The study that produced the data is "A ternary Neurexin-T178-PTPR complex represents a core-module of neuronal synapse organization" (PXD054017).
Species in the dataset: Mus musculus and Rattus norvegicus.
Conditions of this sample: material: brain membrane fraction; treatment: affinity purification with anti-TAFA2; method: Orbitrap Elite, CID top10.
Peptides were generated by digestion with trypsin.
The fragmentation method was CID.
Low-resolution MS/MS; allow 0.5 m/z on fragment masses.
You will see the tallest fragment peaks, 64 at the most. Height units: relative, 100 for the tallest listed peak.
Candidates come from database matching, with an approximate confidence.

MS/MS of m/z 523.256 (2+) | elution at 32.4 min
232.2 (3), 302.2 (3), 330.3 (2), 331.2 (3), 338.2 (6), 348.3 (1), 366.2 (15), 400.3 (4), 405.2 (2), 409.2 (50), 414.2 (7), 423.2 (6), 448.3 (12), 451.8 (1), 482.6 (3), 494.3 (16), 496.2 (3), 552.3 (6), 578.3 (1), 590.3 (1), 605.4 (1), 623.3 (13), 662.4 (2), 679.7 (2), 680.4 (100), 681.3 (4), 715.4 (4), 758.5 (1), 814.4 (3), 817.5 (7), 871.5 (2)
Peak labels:
mz,ion
232.2,y2
331.2,y3
494.3,y4
623.3,y5
680.4,y6
817.5,y7
409.2,y7^2
366.2,b3
423.2,b4
552.3,b5
715.4,b6
814.4,b7
400.3,y7-H2O^2
405.2,b4-H2O
338.2,a3
681.3,y6 iso1
Peptide: [Formyl]-SLHGEYVGR - moderate, 80%; or S[Formyl]LHGEYVGR - very weak, 5%
These differ only in where the modification sits.
Observed mass: 1044.497 Da